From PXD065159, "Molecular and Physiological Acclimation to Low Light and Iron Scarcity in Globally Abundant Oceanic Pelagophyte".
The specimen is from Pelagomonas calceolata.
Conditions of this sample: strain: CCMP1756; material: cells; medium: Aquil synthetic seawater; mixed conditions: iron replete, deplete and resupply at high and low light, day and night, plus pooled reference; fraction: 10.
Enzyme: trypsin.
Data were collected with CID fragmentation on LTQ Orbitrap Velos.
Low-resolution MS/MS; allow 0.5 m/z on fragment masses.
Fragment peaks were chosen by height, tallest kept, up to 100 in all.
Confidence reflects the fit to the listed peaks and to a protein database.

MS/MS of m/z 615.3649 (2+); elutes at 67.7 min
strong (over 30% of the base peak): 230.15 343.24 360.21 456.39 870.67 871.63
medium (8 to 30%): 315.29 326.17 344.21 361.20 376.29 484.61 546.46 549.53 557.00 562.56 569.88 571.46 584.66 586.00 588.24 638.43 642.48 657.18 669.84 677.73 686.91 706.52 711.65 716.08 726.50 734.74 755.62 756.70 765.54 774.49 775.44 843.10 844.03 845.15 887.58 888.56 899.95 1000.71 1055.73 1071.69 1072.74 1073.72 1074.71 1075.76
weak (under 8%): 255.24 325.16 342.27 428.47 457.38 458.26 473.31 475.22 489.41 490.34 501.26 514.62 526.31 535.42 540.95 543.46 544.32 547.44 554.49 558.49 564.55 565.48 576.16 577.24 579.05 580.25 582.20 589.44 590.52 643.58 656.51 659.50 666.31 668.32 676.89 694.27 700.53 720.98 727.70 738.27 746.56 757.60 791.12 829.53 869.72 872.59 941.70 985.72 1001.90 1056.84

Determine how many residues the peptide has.
A total of 8 residues.

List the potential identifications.
[TMT6plex]-LLWLDANR
Assignment confidence: 0.99

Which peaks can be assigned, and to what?
360.21,y3
475.22,y4
588.24,y5
774.49,y6
887.58,y7
343.24,b1
456.39,b2
642.48,b3
755.62,b4
870.67,b5
941.70,b6
1055.73,b7
342.27,y3-H2O
315.29,a1
428.47,a2
361.20,y3 13C
589.44,y5 13C
643.58,b3 13C
775.44,y6 13C
871.63,b5 13C
888.56,y7 13C
1056.84,b7 13C

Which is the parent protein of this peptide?
Strictosidine synthase conserved region domain-containing protein (PECAL_2P17070, A0A8J2WWI6), residues 395 to 402.

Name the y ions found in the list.
y3, y4, y5, y6 and y7.

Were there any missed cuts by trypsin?
None present.

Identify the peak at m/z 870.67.
The peak at m/z 870.67 is the ion b5, which here means the first 5 residues (LLWLD), charge 1+.